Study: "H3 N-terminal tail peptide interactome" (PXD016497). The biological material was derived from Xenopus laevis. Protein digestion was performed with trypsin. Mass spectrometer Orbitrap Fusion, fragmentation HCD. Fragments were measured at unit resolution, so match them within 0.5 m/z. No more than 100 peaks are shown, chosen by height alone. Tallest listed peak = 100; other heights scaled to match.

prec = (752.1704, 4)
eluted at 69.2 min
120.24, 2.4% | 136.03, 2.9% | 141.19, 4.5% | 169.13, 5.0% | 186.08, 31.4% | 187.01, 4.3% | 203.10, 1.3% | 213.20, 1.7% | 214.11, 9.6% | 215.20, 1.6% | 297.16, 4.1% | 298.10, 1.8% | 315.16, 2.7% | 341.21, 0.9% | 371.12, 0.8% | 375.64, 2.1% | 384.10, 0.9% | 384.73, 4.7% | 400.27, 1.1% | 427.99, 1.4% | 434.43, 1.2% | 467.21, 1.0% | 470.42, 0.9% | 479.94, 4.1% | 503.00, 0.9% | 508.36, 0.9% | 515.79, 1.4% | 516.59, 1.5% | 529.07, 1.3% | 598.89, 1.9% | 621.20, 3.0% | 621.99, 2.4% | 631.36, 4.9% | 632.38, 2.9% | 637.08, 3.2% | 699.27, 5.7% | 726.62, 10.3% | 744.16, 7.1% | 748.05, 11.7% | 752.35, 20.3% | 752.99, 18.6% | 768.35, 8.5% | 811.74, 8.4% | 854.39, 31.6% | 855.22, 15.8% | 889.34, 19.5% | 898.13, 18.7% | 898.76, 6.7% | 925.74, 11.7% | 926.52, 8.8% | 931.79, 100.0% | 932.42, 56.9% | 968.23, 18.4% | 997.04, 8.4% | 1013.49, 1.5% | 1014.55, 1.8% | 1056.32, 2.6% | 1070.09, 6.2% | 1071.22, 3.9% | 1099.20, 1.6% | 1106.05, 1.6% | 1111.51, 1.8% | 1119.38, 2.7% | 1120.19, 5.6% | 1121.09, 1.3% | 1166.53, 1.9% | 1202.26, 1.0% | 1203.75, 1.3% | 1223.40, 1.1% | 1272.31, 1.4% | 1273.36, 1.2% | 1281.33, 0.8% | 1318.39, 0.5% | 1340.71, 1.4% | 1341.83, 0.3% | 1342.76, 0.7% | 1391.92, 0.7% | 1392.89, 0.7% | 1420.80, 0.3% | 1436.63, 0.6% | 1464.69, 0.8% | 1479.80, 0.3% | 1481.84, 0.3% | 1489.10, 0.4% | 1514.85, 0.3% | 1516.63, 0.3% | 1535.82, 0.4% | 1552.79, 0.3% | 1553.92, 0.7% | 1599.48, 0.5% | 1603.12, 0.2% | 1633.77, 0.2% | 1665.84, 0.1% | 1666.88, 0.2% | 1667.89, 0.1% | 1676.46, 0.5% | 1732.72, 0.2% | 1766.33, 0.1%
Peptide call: NVTMPAVFRAPIRPDIVNFVHTNLRK (highly likely, 90%)
Mods: none
Chemical formula: C136H221N41O34S
Mass error: -0.7 ppm
Explained intensity: 46%
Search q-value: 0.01
Protein: Large ribosomal subunit protein uL4A (rpl4-a, P08429)
Position in protein: 25-50
Protein's organism: Xenopus laevis
Precursor neutral mass: 3004.652 Da
Stretches of unproven order: N1-V2, P5-N18, T22-K26
Fragment annotation: 631.36: y5, 768.35: y6, 384.73: y6(2+), 854.39: y22(3+), 898.13: y23(3+), 931.79: y24(3+), 214.11: b2, 315.16: b3, 997.04: b18(2+), 1070.09: b19(2+), 925.74: y24-H2O(3+), 297.16: b3-H2O, 186.08: a2, 748.05: p-H2O(4+), 120.24: immonium F